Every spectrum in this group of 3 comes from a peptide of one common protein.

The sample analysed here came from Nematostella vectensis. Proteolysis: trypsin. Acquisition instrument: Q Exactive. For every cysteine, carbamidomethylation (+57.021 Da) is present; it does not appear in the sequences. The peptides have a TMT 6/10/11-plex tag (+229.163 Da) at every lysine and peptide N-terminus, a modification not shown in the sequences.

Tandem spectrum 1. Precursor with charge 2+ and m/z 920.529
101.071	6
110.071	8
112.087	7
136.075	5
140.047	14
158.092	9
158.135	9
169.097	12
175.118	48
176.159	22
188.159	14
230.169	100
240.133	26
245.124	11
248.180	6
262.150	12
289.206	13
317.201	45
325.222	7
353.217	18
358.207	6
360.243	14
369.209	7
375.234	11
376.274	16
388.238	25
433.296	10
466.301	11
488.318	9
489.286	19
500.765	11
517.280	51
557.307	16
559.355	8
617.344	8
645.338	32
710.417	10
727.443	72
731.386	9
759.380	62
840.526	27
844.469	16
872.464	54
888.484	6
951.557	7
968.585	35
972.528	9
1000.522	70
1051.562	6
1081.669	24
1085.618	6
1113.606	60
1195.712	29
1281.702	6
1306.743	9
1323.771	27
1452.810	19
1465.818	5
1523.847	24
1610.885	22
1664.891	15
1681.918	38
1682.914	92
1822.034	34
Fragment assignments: 175.118 [y1 +R] | 262.150 [y2 +S] | 375.234 [y3 +L] | 488.318 [y4 +L] | 559.355 [y5 +A] | 727.443 [y7 +PA] | 840.526 [y8 +L] | 968.585 [y9 +Q] | 1081.669 [y10 +I] | 1195.712 [y11 +N] | 1323.771 [y12 +Q] | 1452.810 [y13 +E] | 1523.847 [y14 +A] | 317.201 [b1 +S] | 388.238 [b2 +A] | 517.280 [b3 +E] | 645.338 [b4 +Q] | 759.380 [b5 +N] | 872.464 [b6 +I] | 1000.522 [b7 +Q] | 1113.606 [b8 +L] | 1281.702 [b10 +PA] | 1465.818 [b12 +AL] | 158.092 [y1-NH3] | 245.124 [y2-NH3] | 358.207 [y3-NH3] | 710.417 [y7-NH3] | 951.557 [y9-NH3] | 1306.743 [y12-NH3] | 289.206 [a1] | 360.243 [a2] | 489.286 [a3] | 617.344 [a4] | 731.386 [a5] | 844.469 [a6] | 972.528 [a7] | 1085.618 [a8] | 169.097 [internal PA] | 240.133 [internal PAA] | 353.217 [internal LPAA] | 466.301 [internal PAALL] | 101.071 [Q immonium] | 112.087 [R-NH3 immonium] | 230.169 [cleaved tag]
Best hit: SAEQNIQLPAALLSR
Chance of being right: 0.99
Also possible: nothing close

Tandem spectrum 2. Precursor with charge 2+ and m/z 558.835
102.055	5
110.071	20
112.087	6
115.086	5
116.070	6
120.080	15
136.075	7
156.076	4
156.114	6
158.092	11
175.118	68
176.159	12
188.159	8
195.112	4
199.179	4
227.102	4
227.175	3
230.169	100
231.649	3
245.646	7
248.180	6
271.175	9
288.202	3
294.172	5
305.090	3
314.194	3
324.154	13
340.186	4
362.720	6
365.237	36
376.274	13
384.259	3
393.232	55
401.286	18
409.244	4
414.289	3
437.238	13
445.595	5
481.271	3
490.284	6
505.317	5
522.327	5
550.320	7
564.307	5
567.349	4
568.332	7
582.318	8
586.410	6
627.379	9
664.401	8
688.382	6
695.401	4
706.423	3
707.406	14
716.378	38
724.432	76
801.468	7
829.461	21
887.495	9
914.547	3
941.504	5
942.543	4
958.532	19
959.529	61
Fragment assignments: 175.118 [y1 +R] | 288.202 [y2 +L] | 401.286 [y3 +L] | 627.379 [y5 +PE] | 314.194 [y5^2] | 724.432 [y6 +P] | 362.720 [y6^2] | 393.232 [b1 +Y] | 490.284 [b2 +P] | 716.378 [b4 +PE] | 829.461 [b5 +L] | 942.543 [b6 +L] | 158.092 [y1-NH3] | 271.175 [y2-NH3] | 384.259 [y3-NH3] | 706.423 [y6-H2O] | 707.406 [y6-NH3] | 365.237 [a1] | 688.382 [a4] | 801.468 [a5] | 914.547 [a6] | 550.320 [precursor-NH3^2] | 195.112 [internal PP] | 199.179 [internal LL-CO] | 227.102 [internal PE] | 227.175 [internal LL] | 324.154 [internal PPE] | 340.186 [internal PEL] | 437.238 [internal PPEL] | 102.055 [E immonium] | 112.087 [R-NH3 immonium] | 136.075 [Y immonium] | 230.169 [cleaved tag]
Best hit: YPPELLR
Chance of being right: 0.95
Also possible: nothing close

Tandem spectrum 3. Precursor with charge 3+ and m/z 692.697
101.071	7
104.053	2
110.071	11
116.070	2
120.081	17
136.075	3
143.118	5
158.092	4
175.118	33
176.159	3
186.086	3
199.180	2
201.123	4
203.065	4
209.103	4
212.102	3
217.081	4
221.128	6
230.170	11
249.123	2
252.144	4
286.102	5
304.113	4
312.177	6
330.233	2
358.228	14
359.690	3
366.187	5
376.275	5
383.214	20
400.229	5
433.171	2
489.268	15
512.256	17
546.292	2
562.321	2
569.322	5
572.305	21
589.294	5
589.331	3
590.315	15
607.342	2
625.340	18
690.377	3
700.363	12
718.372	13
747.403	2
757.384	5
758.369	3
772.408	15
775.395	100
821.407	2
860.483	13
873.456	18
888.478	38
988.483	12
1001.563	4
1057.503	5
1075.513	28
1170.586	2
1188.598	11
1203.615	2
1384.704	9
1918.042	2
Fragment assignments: 175.118 [y1 +R] | 312.177 [y2 +H] | 383.214 [y3 +A] | 512.256 [y4 +E] | 625.340 [y5 +L] | 772.408 [y6 +F] | 873.456 [y7 +T] | 988.483 [y8 +D] | 1075.513 [y9 +S] | 1188.598 [y10 +L] | 358.228 [b1 +Q] | 489.268 [b2 +M] | 590.315 [b3 +T] | 718.372 [b4 +Q] | 775.395 [b5 +G] | 888.478 [b6 +L] | 1001.563 [b7 +L] | 1203.615 [b9 +SD] | 158.092 [y1-NH3] | 366.187 [y3-NH3] | 1057.503 [y9-H2O] | 1170.586 [y10-H2O] | 572.305 [b3-H2O] | 700.363 [b4-H2O] | 757.384 [b5-H2O] | 758.369 [b5-NH3] | 330.233 [a1] | 562.321 [a3] | 690.377 [a4] | 747.403 [a5] | 860.483 [a6] | 186.086 [internal QG] | 201.123 [internal LS] | 203.065 [internal SD] | 209.103 [internal AH] | 217.081 [internal DT] | 221.128 [internal TF-CO] | 249.123 [internal TF] | 286.102 [internal SDT-H2O] | 304.113 [internal SDT] | 101.071 [Q immonium] | 104.053 [M immonium] | 110.071 [H immonium] | 120.081 [F immonium] | 230.170 [cleaved tag]
Best hit: QMTQGLLSDTFLEAHR
Chance of being right: 0.99
Also possible: nothing close

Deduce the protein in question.
DNA replication licensing factor MCM7 (MCM7, A7SEF9).

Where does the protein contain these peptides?
YPPELLR (125-131), QMTQGLLSDTFLEAHR (286-301), SAEQNIQLPAALLSR (500-514).

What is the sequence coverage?
Coverage by residue: 38 of 719 (5%).